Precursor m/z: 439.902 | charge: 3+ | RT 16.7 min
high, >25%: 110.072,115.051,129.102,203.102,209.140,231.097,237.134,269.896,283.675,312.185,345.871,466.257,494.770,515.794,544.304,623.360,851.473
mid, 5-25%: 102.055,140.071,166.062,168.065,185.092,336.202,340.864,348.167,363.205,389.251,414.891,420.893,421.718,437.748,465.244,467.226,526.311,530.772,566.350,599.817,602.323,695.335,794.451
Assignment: TEVHVEPHK(gg)K - 0.90 or TEVHVEPHKK(gg) - 0.10
Formula: C57H92N18O18
Calculated mass: 1316.6837 Da
Share of listed intensity explained: 71%
Protein match: Ubiquitin-associated and SH3 domain-containing protein B (Ubash3b, Q8BGG7)
Residues: 189-198
Fragment assignments for the leading candidate: b2 at 231.097 | a2 at 203.102 | y7++ at 494.770 | y4++ at 312.185 | Imm-H at 110.072 | VH internal at 237.134 | y4 at 623.360 | y8++ at 544.304 | y6 at 851.473 | VH-CO internal at 209.140 | y1-H2O at 129.102 | b6++ at 348.167 | EVHV internal at 465.244 | b4 at 467.226 | y8+++ at 363.205 | y2 at 389.251 | y3 at 526.311 | b6 at 695.335 | VHV internal at 336.202 | y9-H2O++ at 599.817 | Imm-E at 102.055

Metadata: The sample originates from Mus musculus. The sample: material: macrophages; treatment: vehicle (PBS); extract: K-ε-GG ubiquitin remnant peptide enrichment. Proteins were digested with trypsin. MS/MS on Q Exactive, fragmentation by HCD.